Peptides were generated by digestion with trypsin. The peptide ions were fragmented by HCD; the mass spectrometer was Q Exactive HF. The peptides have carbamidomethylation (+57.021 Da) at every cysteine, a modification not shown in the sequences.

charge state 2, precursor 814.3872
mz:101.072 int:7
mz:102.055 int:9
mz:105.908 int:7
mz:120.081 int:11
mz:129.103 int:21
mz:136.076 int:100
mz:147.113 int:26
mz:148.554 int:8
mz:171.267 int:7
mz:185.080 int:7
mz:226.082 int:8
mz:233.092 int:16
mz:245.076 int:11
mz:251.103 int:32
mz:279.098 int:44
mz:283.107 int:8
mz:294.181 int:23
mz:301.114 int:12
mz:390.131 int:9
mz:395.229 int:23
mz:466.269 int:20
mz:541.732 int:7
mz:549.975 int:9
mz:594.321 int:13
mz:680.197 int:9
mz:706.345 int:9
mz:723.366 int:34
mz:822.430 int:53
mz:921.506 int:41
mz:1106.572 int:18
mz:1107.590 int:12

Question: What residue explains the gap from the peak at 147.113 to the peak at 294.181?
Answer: The difference is 147.068, which corresponds to phenylalanine (F), residue mass 147.068.

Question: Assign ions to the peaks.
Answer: y1 +K at 147.113, y2 +F at 294.181, y3 +T at 395.229, y4 +A at 466.269, y5 +Q at 594.321, y6 +E at 723.366, y7 +V at 822.430, y8 +V at 921.506, y10 +GQ at 1106.572, b2 +YD at 279.098, y1-H2O at 129.103, y6-NH3 at 706.345, b3-H2O at 390.131, a2 at 251.103, internal DE at 245.076, internal ENG at 301.114, immonium Q at 101.072, immonium E at 102.055, immonium F at 120.081, immonium Y at 136.076

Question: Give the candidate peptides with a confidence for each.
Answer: {"YDENGQVVEQATFK": "99%"}

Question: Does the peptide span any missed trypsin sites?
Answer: No missed sites.

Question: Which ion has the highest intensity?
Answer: The ion observed at m/z 136.076 is immonium Y. It represents the immonium ion of tyrosine.

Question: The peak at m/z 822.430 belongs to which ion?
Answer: It is y7 at m/z 822.430: the last 7 residues (VEQATFK), charge 1+.